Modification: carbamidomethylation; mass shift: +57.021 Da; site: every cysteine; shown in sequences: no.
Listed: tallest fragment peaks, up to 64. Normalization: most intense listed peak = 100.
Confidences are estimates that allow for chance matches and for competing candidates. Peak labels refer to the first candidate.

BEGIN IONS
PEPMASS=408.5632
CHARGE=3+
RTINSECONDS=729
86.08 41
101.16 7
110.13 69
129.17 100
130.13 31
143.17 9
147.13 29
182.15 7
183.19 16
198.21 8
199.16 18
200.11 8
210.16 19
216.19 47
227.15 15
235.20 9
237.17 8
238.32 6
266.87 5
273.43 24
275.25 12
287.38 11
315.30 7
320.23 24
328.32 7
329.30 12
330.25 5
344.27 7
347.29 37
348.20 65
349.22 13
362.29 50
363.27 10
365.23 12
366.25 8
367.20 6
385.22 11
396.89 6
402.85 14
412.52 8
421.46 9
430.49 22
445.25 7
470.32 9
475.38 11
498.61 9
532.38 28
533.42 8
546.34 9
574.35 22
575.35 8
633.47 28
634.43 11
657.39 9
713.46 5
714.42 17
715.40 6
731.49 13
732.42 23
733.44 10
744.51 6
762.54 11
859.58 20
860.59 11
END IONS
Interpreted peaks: 86.08 immonium L/I; 101.16 a1; 110.13 immonium H; 129.17 y1-H2O; 147.13 y1; 183.19 b3^2; 210.16 b2-H2O; 266.87 y5^2; 275.25 y2; 287.38 b5-H2O^2 or y8^3; 344.27 y3-H2O; 348.20 b3-NH3; 362.29 y3; 363.27 y3 M+1; 365.23 b3; 402.85 p-H2O^3; 421.46 y8-H2O^2; 430.49 y8^2; 445.25 b4-NH3; 475.38 y4; 532.38 y5; 533.42 y5 M+1; 633.47 y6; 634.43 y6 M+1; 744.51 y7-H2O; 762.54 y7; 859.58 y8; 860.59 y8 M+1
Call: QVHPETGISKK
How sure: 0.99
Modifications: none
Chemical formula: C53H90N16O17
Calculated monoisotopic mass: 1222.6670 Da
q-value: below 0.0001
Measured neutral mass: 1222.668 Da
Order taken from the database: Q1-H3

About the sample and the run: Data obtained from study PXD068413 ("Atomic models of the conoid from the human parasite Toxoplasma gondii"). Source organism: Toxoplasma gondii. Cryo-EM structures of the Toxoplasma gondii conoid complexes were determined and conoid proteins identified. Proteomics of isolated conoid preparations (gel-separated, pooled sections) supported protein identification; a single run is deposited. The enzyme used for digestion was trypsin. Run on Orbitrap Eclipse. MS2 resolution: low (0.5 m/z tolerance).